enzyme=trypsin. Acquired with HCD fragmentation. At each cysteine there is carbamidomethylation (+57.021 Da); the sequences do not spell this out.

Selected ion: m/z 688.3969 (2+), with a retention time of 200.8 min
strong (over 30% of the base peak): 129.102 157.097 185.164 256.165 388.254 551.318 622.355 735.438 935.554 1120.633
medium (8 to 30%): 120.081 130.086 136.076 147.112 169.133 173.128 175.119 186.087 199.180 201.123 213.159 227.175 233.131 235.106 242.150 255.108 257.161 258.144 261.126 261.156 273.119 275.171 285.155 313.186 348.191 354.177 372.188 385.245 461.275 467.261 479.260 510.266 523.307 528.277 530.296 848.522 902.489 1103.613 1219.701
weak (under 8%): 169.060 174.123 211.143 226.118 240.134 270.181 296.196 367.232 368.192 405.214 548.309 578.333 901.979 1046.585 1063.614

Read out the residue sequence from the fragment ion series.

With a charge of 2+, the precursor at m/z 688.3969 amounts to 1374.779 Da as a neutral molecule.

Reading from the C-terminal end, the y series starts at water plus a proton (19.018):
y1 147.112: +128.094 = K
y2 275.171: +128.059 = Q
y3 388.254: +113.083 = L/I
y4 551.318: +163.064 = Y
y5 622.355: +71.037 = A
y6 735.438: +113.083 = L/I
y7 848.522: +113.084 = L/I
y8 935.554: +87.032 = S
y9 1063.614: +128.060 = Q
y10 1120.633: +57.019 = G
y11 1219.701: +99.068 = V
Whole peptide (MH+) minus the last y ion: 156.09 = a gap consistent with R, or G + V

b ladder, starting at 1.007 for a proton, read from the N-terminus:
b? 157.097: +156.090 = a gap consistent with R, or G + V
b? 256.165: +99.068 = V
b? 313.186: +57.021 = G
b? 528.277: +215.091 = a gap consistent with N + T, or Q + S

From these steps alone: <gap 156.090>VGQSLLAYLQK. L = Leu or Ile.

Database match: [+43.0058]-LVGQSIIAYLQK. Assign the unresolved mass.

[+43.0058]-L weighs 156.090, for the gap of 156.090.
Peptide mass: 1374.787 Da (calculated).

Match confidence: confident
Assignments: y1 = 147.112, y2 = 275.171, y3 = 388.254, y4 = 551.318, y5 = 622.355, y6 = 735.438, y7 = 848.522, y8 = 935.554, y9 = 1063.614, y10 = 1120.633, y11 = 1219.701, b1 = 157.097, b2 = 256.165, b3 = 313.186, b5 = 528.277, y1-NH3 = 130.086, y2-H2O = 257.161, y2-NH3 = 258.144, y9-NH3 = 1046.585, y9-H2O++ = 523.307, y10-NH3 = 1103.613, b5-H2O = 510.266, a1 = 129.102, internal-SI-CO = 173.128, internal-GQ = 186.087, internal-II-CO = 199.180, internal-SI = 201.123, internal-II = 227.175, internal-AY = 235.106, internal-LQ = 242.150, internal-GQS-H2O = 255.108, internal-GQS = 273.119, internal-VGQ = 285.155, internal-IAY = 348.191, internal-VGQS = 372.188, internal-SIIA = 385.245, internal-YLQ = 405.214, internal-IIAY = 461.275, imm. Y = 136.076